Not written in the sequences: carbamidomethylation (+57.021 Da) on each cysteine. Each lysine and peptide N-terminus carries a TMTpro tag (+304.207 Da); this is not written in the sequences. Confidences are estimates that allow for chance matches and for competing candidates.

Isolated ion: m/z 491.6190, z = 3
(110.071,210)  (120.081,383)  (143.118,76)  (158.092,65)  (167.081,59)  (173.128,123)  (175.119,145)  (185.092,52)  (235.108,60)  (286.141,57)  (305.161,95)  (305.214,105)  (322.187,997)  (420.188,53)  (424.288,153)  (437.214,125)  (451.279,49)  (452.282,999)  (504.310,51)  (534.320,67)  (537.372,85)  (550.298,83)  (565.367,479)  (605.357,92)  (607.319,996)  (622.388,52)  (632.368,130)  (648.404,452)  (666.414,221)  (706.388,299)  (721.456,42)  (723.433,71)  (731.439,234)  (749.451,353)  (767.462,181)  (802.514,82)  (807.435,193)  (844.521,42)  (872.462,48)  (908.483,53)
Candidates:
- FITTVGIDFR, probability 99%
Mods: only the fixed ones; Mass error: -0.5 ppm; Cleavages seen: 9 of 9; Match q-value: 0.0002; Measured neutral mass: 1471.835 Da; Order not fixed by the main ion series: none
What each peak is: 120.081: imm. F; 158.092: y1-17; 175.119: y1; 286.141: internal-GID; 305.161: y2-17; 305.214: tag ion; 322.187: y2; 420.188: y3-17; 424.288: a1; 437.214: y3; 452.282: b1; 537.372: a2; 550.298: y4; 565.367: b2; 607.319: y5; 648.404: b3-18; 666.414: b3; 706.388: y6; 749.451: b4-18; 767.462: b4; 807.435: y7; 908.483: y8

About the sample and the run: Species sampled: Rattus norvegicus. Sample details: material: hippocampus; time: aged (70 weeks old at start); tmt mix: ethanol gavage and water gavage rats; fraction: 16. For digestion, trypsin was used. Data were collected on Q Exactive HF.